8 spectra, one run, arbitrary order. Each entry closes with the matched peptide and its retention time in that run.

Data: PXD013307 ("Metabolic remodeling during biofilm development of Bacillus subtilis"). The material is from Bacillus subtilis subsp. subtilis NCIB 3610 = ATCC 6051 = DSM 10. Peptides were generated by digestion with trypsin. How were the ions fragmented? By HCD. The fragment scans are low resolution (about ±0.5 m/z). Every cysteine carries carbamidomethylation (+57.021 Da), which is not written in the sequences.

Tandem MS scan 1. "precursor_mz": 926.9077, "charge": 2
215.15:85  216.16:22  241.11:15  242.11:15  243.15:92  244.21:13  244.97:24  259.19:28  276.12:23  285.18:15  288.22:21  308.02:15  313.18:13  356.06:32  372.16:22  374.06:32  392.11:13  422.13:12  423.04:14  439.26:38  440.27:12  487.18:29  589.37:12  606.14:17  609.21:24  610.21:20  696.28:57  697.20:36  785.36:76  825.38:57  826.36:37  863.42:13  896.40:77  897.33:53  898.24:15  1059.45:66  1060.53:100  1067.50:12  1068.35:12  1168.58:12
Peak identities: 215.15 -> a2 | 243.15 -> b2 | 259.19 -> y2-NH3 | 276.12 -> y2 | 372.16 -> b3 | 422.13 -> y3-NH3 | 439.26 -> y3 | 440.27 -> y3 isotope | 487.18 -> b4 | 609.21 -> y5 | 696.28 -> y6 | 825.38 -> y7 | 826.36 -> y7 isotope | 896.40 -> y8 | 897.33 -> y8 isotope | 1059.45 -> y9
Putative peptide: LEEDFCYAESGLYTR
How sure: 0.99
Retention time: 40.8 min

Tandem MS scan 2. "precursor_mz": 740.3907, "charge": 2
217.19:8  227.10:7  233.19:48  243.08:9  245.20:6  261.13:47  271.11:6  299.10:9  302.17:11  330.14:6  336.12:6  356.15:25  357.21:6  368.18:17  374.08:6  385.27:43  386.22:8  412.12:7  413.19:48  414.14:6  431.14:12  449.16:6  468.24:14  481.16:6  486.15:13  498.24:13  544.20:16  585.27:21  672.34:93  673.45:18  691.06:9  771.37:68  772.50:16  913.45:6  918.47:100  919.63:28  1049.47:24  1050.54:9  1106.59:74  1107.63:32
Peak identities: 233.19 -> a2 | 243.08 -> b2-H2O | 261.13 -> b2 | 271.11 -> y2-NH3 | 356.15 -> b3-H2O | 357.21 -> b3-H2O isotope | 368.18 -> y3-NH3 | 374.08 -> b3 | 385.27 -> y3 | 413.19 -> b4-H2O | 431.14 -> b4 | 481.16 -> y4-NH3 | 498.24 -> y4 | 544.20 -> b5-H2O | 585.27 -> y5 | 672.34 -> y6 | 673.45 -> y6 isotope | 771.37 -> y7 | 772.50 -> y7 isotope | 918.47 -> y8 | 919.63 -> y8 isotope | 1049.47 -> y9 | 1050.54 -> y9 isotope | 1106.59 -> y10 | 1107.63 -> y10 isotope
Putative peptide: EMLGMFVSSLPIR
How sure: 0.99
Retention time: 59.9 min

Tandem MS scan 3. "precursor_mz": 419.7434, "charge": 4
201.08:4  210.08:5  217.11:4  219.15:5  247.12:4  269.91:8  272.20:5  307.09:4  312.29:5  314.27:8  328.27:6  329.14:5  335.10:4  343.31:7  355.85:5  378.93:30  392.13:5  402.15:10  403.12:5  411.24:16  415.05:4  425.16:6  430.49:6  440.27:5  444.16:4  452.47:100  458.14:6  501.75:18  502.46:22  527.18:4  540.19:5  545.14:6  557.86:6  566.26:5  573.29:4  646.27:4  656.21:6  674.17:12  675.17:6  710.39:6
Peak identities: 378.93 -> y6 2+ or b7-NH3 2+ | 444.16 -> y3 | 452.47 -> y7 2+ | 458.14 -> b4 | 501.75 -> y8 2+ | 527.18 -> b5-H2O | 545.14 -> b5 | 566.26 -> y9 2+ | 656.21 -> b6-H2O | 674.17 -> b6 or y11 2+
Putative peptide: KLSESEVFAQLIRR
How sure: 0.99
Retention time: 41.8 min

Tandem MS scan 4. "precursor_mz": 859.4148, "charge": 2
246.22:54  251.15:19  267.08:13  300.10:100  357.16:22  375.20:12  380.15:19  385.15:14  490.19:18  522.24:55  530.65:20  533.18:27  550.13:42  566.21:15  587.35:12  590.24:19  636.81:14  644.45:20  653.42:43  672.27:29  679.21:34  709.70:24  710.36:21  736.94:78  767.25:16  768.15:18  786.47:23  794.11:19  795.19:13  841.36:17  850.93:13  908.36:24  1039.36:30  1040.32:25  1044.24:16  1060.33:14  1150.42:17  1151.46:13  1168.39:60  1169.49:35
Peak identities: 246.22 -> y2 | 300.10 -> b3 | 357.16 -> y3-H2O | 375.20 -> y3 | 385.15 -> a4 | 490.19 -> y4 | 522.24 -> a5 | 533.18 -> b5-NH3 | 550.13 -> b5 | 653.42 -> y10 2+ | 672.27 -> b11 2+ | 679.21 -> b6 | 709.70 -> y11 2+ | 736.94 -> b12 2+ | 767.25 -> y12 2+ | 786.47 -> b13 2+ | 908.36 -> y7 | 1039.36 -> y8 | 1150.42 -> y9-H2O | 1151.46 -> y9-H2O isotope | 1168.39 -> y9 | 1169.49 -> y9 isotope
Putative peptide: LADLHEMFRDDEVK
How sure: 0.99
Retention time: 36.4 min

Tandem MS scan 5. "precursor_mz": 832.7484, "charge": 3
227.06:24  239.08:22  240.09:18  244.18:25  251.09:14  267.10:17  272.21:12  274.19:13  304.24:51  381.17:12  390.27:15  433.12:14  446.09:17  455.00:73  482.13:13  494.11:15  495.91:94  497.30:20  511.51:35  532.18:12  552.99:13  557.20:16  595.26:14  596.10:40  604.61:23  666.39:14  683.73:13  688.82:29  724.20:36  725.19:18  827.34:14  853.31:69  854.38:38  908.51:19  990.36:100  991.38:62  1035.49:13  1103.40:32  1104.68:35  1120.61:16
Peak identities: 239.08 -> b2-H2O | 304.24 -> y2 | 433.12 -> y3 | 455.00 -> b8 2+ | 495.91 -> y7 2+ | 511.51 -> b9 2+ | 595.26 -> b11-H2O 2+ | 596.10 -> y4 | 604.61 -> b11 2+ | 724.20 -> y5 | 725.19 -> y5 isotope | 853.31 -> y6 | 854.38 -> y6 isotope | 908.51 -> b8 | 990.36 -> y7 | 991.38 -> y7 isotope | 1035.49 -> y16 2+ | 1103.40 -> y8 | 1120.61 -> b10 or y18 2+
Putative peptide: KQGLTHQDIVSWIHEQYEER
How sure: 0.99
Retention time: 40.5 min

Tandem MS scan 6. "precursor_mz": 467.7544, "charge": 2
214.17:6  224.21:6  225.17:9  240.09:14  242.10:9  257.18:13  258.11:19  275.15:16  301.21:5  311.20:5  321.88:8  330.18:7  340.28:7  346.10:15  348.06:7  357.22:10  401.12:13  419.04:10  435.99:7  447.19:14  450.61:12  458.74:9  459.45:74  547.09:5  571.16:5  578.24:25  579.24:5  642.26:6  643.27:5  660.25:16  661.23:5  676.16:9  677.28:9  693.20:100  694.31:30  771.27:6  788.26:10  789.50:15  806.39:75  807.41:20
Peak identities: 214.17 -> a2 | 225.17 -> b2-NH3 | 242.10 -> b2 | 257.18 -> y2-H2O | 258.11 -> y2-NH3 | 275.15 -> y2 | 346.10 -> y3 | 357.22 -> b3 | 447.19 -> y4 | 458.74 -> p-H2O 2+ | 571.16 -> b5-H2O | 578.24 -> y5 | 579.24 -> y5 isotope | 642.26 -> b6-H2O | 660.25 -> b6 | 661.23 -> b6 isotope | 693.20 -> y6 | 694.31 -> y6 isotope | 771.27 -> b7-NH3 | 788.26 -> b7 | 806.39 -> y7 | 807.41 -> y7 isotope
Putative peptide: KIDMTAQK
How sure: 0.99
Retention time: 18.2 min

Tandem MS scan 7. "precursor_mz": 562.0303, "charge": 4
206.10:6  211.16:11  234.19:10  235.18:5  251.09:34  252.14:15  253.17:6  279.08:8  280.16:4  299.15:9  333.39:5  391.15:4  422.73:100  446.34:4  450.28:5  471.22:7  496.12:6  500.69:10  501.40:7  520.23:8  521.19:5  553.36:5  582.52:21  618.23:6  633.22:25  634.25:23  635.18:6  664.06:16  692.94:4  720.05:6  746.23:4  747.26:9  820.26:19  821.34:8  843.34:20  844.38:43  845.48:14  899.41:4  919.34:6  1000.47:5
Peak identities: 234.19 -> y2 | 446.34 -> y4 | 450.28 -> y8 2+ | 471.22 -> b4 | 500.69 -> y9 2+ | 582.52 -> y10 2+ | 618.23 -> b5 | 820.26 -> b7 | 821.34 -> b7 isotope | 899.41 -> y8 | 919.34 -> b8 | 1000.47 -> y9
Putative peptide: KQVDFSDVYYTANHMIVSK
How sure: 0.99
Retention time: 44.6 min

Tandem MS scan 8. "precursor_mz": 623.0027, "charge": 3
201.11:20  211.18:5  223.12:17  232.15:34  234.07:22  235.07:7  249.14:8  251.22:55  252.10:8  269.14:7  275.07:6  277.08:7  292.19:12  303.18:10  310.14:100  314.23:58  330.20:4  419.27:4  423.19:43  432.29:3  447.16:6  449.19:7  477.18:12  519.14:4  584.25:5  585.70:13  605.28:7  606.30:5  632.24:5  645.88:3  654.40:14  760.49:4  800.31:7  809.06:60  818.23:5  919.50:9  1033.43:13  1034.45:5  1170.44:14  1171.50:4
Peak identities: 223.12 -> a2 | 251.22 -> b2 | 303.18 -> y2 | 330.20 -> b3-H2O | 432.29 -> y3 | 519.14 -> y4 | 585.70 -> y10 2+ or y15 3+ | 632.24 -> y5 | 654.40 -> y11 2+ | 760.49 -> y13 2+ | 809.06 -> y14 2+ | 919.50 -> y8 | 1033.43 -> y9 | 1034.45 -> y9 isotope | 1170.44 -> y10 | 1171.50 -> y10 isotope
Putative peptide: LHPLVHHNTSVLSEQR
How sure: 0.99
Retention time: 22.8 min